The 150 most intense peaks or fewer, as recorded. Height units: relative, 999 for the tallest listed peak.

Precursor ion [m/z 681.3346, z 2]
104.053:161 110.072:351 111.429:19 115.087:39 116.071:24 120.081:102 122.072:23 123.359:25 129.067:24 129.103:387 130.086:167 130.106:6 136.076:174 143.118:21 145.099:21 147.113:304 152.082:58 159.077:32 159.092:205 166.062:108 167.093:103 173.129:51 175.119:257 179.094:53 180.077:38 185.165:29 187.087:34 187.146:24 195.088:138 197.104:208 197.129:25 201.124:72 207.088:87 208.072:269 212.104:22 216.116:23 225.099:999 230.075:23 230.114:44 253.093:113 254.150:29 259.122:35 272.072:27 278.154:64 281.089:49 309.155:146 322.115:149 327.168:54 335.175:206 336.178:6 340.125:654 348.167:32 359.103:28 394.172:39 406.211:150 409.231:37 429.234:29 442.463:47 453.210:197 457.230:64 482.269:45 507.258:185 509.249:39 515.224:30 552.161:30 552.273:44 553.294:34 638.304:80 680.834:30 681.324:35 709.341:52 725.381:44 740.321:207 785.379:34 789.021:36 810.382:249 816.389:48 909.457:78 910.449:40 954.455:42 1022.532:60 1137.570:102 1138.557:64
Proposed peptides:
1. SHDLVTAMTAGMK 99%
Bonds covered: 11 of 12 | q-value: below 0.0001 | Protein: AbgT family transporter (ydaH, A0A0B7GZB1) | Location: 332-344
Peak assignments: imm. M 104.053; imm. H 110.072; internal AG 129.067; y(1)-H2O 129.103; y(1)-NH3 130.086; y(1)-H2O iso1 130.106; y(1) 147.113; internal VT-CO 173.129; a(2) 197.104; internal VT 201.124; b(2)-H2O 207.088; internal TAG-H2O 212.104; b(2) 225.099; internal TAG 230.114; internal HD 253.093; y(2) 278.154; b(3)-H2O 322.115; b(6)++ 327.168; y(3) 335.175; y(3) iso1 336.178; b(3) 340.125; y(4) 406.211; internal DLVT 429.234; b(4) 453.210; y(5) 507.258; b(5) 552.273; y(6) 638.304; y(7) 709.341; y(8) 810.382; y(9) 909.457; y(10) 1022.532; y(11) 1137.570

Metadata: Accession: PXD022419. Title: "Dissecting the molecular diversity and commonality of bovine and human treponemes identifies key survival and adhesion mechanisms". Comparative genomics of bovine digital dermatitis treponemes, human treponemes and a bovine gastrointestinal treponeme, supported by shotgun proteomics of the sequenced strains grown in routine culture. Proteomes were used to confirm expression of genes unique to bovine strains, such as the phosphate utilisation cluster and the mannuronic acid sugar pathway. Experimental condition: material: cell pellet. Digested with trypsin. The data come from Q Exactive.